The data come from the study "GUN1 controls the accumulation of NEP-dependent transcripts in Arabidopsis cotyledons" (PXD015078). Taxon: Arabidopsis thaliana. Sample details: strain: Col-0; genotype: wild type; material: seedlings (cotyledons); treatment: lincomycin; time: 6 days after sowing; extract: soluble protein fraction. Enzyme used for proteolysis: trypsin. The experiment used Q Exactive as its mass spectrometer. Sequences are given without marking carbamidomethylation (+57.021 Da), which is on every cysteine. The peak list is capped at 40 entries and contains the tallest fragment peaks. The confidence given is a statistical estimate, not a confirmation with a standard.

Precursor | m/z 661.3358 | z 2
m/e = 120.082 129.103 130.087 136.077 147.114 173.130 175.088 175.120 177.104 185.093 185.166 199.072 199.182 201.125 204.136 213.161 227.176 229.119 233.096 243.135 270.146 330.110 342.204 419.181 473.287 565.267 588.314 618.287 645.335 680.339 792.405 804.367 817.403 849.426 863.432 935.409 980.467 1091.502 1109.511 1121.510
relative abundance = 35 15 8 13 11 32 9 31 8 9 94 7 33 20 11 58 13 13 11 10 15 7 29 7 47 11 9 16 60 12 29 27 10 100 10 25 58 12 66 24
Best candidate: LVEMGFGDAQVR
Estimated probability: 0.99
Mods: none | Elemental formula: C57H92N16O18S | Monoisotopic mass: 1320.6496 Da | Explained intensity: 65% | Bond coverage: 8 of 11 | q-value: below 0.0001 | Source protein: Ubiquitin-conjugating enzyme E2 27 (UBC27, Q9FI61) | Organism: Arabidopsis thaliana | Observed mass: 1320.657 Da
Fragment ions:
| m/z | ion |
|---|---|
| 120.082 | imm F |
| 175.120 | y1 |
| 185.166 | a2 |
| 201.125 | int VE-CO |
| 213.161 | b2 |
| 229.119 | int VE |
| 342.204 | b3 |
| 473.287 | y4 |
| 588.314 | y5 |
| 645.335 | y6 |
| 792.405 | y7 |
| 849.426 | y8 |
| 980.467 | y9 |
| 1091.502 | y10-H2O |
| 1109.511 | y10 |